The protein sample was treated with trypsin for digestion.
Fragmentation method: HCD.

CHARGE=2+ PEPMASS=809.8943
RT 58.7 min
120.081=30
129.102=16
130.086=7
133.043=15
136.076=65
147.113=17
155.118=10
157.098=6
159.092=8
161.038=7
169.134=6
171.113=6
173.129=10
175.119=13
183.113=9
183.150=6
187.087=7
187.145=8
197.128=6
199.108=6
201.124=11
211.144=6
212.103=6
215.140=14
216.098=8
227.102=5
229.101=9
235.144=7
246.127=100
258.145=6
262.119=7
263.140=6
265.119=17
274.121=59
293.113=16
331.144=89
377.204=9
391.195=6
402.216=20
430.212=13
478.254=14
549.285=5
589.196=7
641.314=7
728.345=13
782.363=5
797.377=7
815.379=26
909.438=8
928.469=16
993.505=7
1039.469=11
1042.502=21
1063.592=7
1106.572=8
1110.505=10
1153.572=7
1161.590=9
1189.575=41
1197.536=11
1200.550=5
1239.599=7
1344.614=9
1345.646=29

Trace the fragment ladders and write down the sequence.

The precursor is at m/z 809.8943, its charge is 2+, and its neutral mass is 1617.774 Da.

y series read C-terminus first; origin at water plus a proton (19.018):
y1 147.113: +128.095 = K
y3 377.204: +230.091 = tentatively E + T, or M + V, order unknown
y4 478.254: +101.050 = T
y5 641.314: +163.060 = Y
y6 728.345: +87.031 = S
y7 815.379: +87.034 = S
y8 928.469: +113.090 = L/I
y9 1042.502: +114.033 = N
y10 1189.575: +147.073 = F
Step from the last y ion to MH+: 429.21 = a gap that this step does not resolve

Start at 1.007 (a proton) and follow the b series from the N-terminus:
b2 274.121: +273.114 = tentatively C(+57.02) + L/I, or S + W, order unknown
b3 331.144: +57.023 = G
b4 430.212: +99.068 = V

Putting the steps together: [273.114 Da]GVFNLSSYT[230.091 Da]K. This is not a full sequence. Read L as L or I.

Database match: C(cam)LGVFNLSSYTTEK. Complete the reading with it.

- C(cam)L: calculated 273.115, observed 273.114
- TE: calculated 230.090, observed 230.091
Calculated mass 1617.771 Da; observed 1617.774 Da.

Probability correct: 99%
Fragment ions:
120.081: imm. F
129.102: y(1)-H2O+
130.086: y(1)-NH3+
133.043: a(1)+
136.076: imm. Y
147.113: y(1)+
157.098: internal-GV
171.113: internal-LG
173.129: internal-LS-CO
183.113: internal-LS-H2O
201.124: internal-LS
246.127: a(2)+
258.145: y(2)-H2O+
262.119: internal-FN
265.119: internal-YT
274.121: b(2)+
331.144: b(3)+
377.204: y(3)+
402.216: a(4)+
430.212: b(4)+
478.254: y(4)+
641.314: y(5)+
728.345: y(6)+
797.377: y(7)-H2O+
815.379: y(7)+
928.469: y(8)+
1042.502: y(9)+
1189.575: y(10)+